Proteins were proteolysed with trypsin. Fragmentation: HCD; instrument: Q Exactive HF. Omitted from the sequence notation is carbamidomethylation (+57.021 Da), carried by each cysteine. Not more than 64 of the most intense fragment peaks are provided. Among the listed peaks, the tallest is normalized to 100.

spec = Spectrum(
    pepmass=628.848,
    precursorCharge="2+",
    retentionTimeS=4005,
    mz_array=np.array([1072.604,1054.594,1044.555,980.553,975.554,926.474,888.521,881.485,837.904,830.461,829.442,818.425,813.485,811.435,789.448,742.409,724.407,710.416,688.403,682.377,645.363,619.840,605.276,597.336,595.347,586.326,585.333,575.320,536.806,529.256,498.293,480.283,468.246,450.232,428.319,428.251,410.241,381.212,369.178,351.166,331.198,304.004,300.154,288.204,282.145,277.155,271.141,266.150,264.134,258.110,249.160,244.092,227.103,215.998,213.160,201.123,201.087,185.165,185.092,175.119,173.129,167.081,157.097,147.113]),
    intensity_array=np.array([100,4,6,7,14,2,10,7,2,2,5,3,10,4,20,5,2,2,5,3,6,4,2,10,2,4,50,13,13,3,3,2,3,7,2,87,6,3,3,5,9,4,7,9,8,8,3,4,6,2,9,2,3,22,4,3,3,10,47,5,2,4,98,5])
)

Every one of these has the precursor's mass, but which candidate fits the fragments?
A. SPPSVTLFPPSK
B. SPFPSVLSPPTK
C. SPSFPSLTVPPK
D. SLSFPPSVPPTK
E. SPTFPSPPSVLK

The answer is A, SPPSVTLFPPSK. Per candidate, the matched b and y ions number 17 for A, 5 for B, 5 for C, 3 for D and 5 for E.

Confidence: 99%
Peak assignments:
147.113 y1 +K
331.198 y3 +PS
428.251 y4 +P
575.320 y5 +F
688.403 y6 +L
789.448 y7 +T
888.521 y8 +V
975.554 y9 +S
1072.604 y10 +P
536.806 y10++
585.333 y11++ +P
185.092 b2 +SP
282.145 b3 +P
369.178 b4 +S
468.246 b5 +V
682.377 b7 +TL
829.442 b8 +F
410.241 y4-H2O
1054.594 y10-H2O
167.081 b2-H2O
264.134 b3-H2O
351.166 b4-H2O
450.232 b5-H2O
811.435 b8-H2O
157.097 a2
619.840 precursor-H2O++
173.129 internal VT-CO
201.123 internal VT
381.212 internal PPSV
498.293 internal PSVTL
595.347 internal PPSVTL
645.363 internal PSVTLF